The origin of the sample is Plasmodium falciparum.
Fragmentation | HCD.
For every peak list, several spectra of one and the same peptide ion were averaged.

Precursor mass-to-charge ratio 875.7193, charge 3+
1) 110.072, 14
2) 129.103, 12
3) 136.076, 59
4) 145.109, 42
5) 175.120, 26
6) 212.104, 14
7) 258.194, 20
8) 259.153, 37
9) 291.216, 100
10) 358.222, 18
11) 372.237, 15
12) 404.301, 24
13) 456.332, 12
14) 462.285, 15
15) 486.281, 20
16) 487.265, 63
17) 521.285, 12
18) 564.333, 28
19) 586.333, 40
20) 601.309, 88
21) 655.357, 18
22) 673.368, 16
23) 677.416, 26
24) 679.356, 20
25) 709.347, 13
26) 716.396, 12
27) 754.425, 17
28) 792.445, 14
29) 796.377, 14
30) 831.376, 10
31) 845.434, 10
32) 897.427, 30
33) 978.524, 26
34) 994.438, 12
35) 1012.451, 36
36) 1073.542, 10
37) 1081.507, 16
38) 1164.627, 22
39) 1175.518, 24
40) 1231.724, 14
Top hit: [+144.1021]-NINDPFNDDNFYDTSNC[+57.0215]FIR
Certainty: secure, 99%
PTMs: an iTRAQ 4-plex tag on the N-terminus and carbamidomethylation on C17; Theoretical neutral mass: 2624.1360 Da; Share of listed intensity explained: 42%; Bonds covered: 11 of 19; Stretches of unproven order: P5-F6, N7-F11, N16-I19
Assigned peaks: 175.120 is y1, 709.347 is y5, 796.377 is y6, 897.427 is y7, 1012.451 is y8, 1175.518 is y9, 259.153 is b1, 372.237 is b2, 486.281 is b3, 601.309 is b4, 845.434 is b6, 994.438 is y8-H2O, 136.076 is imm. Y, 145.109 is tag ion